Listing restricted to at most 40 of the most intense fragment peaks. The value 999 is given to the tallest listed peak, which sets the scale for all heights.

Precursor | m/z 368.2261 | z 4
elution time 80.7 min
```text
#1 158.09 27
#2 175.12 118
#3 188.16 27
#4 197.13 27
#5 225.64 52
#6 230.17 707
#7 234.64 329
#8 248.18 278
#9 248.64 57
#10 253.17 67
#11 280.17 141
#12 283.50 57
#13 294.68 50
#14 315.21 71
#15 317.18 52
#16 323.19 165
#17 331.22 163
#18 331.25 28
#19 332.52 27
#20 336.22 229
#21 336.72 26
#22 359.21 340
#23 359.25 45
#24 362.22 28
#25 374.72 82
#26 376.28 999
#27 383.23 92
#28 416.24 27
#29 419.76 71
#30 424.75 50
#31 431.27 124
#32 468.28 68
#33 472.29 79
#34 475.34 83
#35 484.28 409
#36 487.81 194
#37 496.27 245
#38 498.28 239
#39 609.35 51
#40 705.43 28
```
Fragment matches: 230.17: tag ion | 248.64: b2++ | 331.22: a1+ | 332.52: b6+++ | 359.21: b1+ | 359.25: y1-NH3+ | 374.72: b4-NH3++ | 376.28: y1+ | 383.23: b4++ | 424.75: b5-H2O++ | 431.27: y5++ | 468.28: a2+ | 475.34: y2+ | 487.81: y6++ | 496.27: b2+ | 498.28: b6++ | 609.35: b3+ | 705.43: y4+
Peptide call: (+229.16)-EHIRTEVK(+229.16)
Posterior probability: 0.99
Modified residues: a TMT 6/10/11-plex tag on the N-terminus and a TMT 6/10/11-plex tag on K8
Calculated mass: 1468.8768 Da
Precursor error: -1.0 ppm
Share of listed intensity explained: 60%
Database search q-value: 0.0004
Taxon: Homo sapiens
Observed mass: 1468.875 Da
Stretches of unproven order: T5-E6

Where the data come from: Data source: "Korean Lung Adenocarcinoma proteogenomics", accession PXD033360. Taxonomy: Homo sapiens. Sample details: material: lung tissue; clinical group: never-smoker lung adenocarcinoma without EGFR or ALK alteration; extract: tryptic peptides, high-pH reversed-phase fraction, global proteome; fraction: 11. Peptides were produced with trypsin as the protease. Note that the data were acquired on Q Exactive with HCD fragmentation.